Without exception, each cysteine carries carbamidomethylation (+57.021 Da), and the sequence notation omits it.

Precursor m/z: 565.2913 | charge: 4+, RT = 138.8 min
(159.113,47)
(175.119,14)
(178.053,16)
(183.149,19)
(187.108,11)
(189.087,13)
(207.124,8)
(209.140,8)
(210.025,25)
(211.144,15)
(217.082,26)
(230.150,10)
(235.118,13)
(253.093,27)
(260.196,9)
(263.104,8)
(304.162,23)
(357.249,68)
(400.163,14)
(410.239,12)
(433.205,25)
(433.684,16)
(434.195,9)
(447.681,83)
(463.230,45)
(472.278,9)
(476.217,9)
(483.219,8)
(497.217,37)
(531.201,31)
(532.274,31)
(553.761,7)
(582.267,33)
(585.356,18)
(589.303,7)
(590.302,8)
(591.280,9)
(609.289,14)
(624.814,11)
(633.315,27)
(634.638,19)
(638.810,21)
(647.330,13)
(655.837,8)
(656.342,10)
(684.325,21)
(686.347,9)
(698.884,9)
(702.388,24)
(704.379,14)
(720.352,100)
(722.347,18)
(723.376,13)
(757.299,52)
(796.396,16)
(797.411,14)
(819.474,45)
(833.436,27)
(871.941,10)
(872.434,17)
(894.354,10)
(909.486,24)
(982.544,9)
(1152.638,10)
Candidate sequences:
  HDFMPEHVLGLYPHIDPLK (confidence 99%)
Mods: none
Formula: C106H156N26O27S
Calculated monoisotopic mass: 2257.1354 Da
Backbone bonds with an ion: 14 of 18
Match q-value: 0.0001
Residues whose order the peaks leave open: H1-D2, P5-E6, P13-H14, L18-K19
Assigned peaks:
b7++ 447.68
y3 357.25
b6 757.30
y7 819.47
internal-PEHV 463.23
b8++ 497.22
b10++ 582.27
b4 531.20
b2 253.09
b11++ 638.81
internal-PL-CO 183.15
b16+++ 634.64
y5 585.36
internal-PL 211.14
b3 400.16
internal-PH 235.12
y7++ 410.24
b7 894.35
y10 1152.64
y2 260.20
y4 472.28
y8 982.54
internal-DF 263.10
internal-PH-CO 207.12
b9++ 553.76

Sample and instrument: The specimen is from Arabidopsis thaliana. Experimental condition: strain: Col-0; material: flower buds. Cleaved with trypsin. Mass spectrometer used: Q Exactive.